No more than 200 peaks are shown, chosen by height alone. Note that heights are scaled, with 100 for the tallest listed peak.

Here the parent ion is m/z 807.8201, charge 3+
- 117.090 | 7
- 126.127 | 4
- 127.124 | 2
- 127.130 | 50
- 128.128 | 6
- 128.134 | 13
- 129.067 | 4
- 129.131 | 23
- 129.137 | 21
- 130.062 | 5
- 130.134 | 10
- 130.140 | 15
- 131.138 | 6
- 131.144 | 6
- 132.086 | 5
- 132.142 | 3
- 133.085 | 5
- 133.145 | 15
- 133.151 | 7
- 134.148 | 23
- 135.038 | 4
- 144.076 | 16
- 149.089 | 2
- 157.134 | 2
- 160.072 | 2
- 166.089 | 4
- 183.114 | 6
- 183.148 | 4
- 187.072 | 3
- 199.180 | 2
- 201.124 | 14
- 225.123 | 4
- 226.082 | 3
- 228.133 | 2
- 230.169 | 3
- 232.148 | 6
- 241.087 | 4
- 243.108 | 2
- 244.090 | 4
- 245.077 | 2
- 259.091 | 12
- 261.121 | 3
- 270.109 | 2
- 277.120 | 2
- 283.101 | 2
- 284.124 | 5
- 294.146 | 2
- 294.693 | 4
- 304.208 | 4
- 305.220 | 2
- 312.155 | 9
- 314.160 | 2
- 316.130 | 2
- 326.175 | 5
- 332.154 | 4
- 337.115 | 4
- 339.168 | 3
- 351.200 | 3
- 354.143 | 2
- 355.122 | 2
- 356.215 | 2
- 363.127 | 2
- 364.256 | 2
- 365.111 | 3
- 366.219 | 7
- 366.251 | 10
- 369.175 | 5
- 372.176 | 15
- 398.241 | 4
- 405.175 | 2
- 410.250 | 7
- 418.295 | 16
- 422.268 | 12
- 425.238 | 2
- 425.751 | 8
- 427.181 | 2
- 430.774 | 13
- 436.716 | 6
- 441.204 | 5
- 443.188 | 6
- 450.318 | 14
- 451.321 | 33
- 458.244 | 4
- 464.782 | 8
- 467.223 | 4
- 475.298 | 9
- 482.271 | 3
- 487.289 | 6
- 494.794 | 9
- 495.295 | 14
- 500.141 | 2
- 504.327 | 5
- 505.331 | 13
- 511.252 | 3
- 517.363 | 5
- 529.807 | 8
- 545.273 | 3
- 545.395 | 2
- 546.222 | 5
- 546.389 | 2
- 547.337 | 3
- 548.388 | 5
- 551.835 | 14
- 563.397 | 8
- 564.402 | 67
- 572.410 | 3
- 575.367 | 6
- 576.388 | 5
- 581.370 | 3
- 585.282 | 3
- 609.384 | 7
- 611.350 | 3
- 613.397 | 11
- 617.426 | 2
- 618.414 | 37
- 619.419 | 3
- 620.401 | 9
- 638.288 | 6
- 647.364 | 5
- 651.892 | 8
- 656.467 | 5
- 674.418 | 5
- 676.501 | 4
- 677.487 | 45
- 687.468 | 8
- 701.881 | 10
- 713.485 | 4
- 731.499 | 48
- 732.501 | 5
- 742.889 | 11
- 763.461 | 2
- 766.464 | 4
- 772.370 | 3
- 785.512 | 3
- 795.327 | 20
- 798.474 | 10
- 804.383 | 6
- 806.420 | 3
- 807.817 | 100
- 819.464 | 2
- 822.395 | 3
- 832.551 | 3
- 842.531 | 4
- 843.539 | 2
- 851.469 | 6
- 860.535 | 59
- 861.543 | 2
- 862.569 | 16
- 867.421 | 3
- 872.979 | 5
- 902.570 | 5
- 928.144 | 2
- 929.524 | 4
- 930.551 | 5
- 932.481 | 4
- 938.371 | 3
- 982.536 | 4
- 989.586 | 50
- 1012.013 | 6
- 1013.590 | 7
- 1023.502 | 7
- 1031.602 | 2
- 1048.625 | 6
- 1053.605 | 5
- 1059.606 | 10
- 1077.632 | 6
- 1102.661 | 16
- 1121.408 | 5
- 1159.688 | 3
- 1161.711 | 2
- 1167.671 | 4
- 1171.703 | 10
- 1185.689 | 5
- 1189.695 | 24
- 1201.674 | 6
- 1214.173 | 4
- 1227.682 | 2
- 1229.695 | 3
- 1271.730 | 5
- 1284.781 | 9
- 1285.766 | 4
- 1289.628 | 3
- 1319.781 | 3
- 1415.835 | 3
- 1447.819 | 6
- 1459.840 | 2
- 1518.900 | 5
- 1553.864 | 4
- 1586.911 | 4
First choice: [TMTpro]-LSLLEELSLAENQLLK[TMTpro] (confident)
Assigned peaks: 807.817 -> parent³⁺ | 564.402 -> y2 | 860.535 -> b5 | 127.130 -> tag reporter | 989.586 -> b6 | 731.499 -> b4 | 677.487 -> y3 | 618.414 -> b3 | 451.321 -> y1 | 1189.695 -> b8 | 129.131 -> tag reporter | 134.148 -> tag reporter | 129.137 -> tag reporter | 1102.661 -> b7 | 418.295 -> b1 | 372.176 -> int LEE | 130.140 -> tag reporter | 133.145 -> tag reporter | 201.124 -> int SL | 551.835 -> y7-NH3²⁺ | 505.331 -> b2 | 128.134 -> tag reporter | 259.091 -> int EE | 1171.703 -> b8-H2O | 130.134 -> tag reporter | 1284.781 -> b9-H2O | 651.892 -> y9-NH3²⁺ | 133.151 -> tag reporter | 443.188 -> int AENQ | 131.144 -> tag reporter | 131.138 -> tag reporter | 128.128 -> tag reporter | 183.114 -> int SL-H2O | 1048.625 -> y6 | 902.570 -> y5-NH3 | 732.501 -> b4 13C | 126.127 -> tag reporter | 842.531 -> b5-H2O | 244.090 -> int EN | 713.485 -> b4-H2O | 1415.835 -> y10-NH3 | 226.082 -> int EN-H2O | 1319.781 -> y9 | 132.142 -> tag reporter | 619.419 -> b3 13C | 546.389 -> y2-H2O | 843.539 -> b5-H2O 13C | 127.124 -> tag reporter | 861.543 -> b5 13C | 243.108 -> int NQ | 356.215 -> int LLE | 1031.602 -> y6-NH3

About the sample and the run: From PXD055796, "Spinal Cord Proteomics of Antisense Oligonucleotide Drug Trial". The sample material stems from Homo sapiens. Sample conditions: run type: fraction series; material: spinal cord tissue; extract: high-pH reversed-phase peptide fraction; fraction: 23. The proteins underwent trypsin digestion. Measured on Orbitrap Astral (HCD).